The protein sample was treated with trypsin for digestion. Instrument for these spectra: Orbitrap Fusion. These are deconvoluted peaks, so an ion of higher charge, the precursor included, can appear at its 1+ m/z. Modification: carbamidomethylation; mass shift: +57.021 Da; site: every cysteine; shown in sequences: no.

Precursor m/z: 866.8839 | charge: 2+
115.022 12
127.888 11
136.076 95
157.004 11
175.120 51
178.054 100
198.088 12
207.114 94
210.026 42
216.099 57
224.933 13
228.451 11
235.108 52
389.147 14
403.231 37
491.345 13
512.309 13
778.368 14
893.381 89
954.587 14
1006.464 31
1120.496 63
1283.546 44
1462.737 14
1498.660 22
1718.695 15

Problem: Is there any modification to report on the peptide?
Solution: No, nothing to report.

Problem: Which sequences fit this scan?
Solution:
1. AYSQYNLCNTDLDR, probability 99%

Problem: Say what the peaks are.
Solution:
175.120 y1
403.231 y3
893.381 y7
1006.464 y8
1498.660 y12
235.108 b2
207.114 a2
198.088 internal-SQ-H2O
216.099 internal-SQ
136.076 imm Y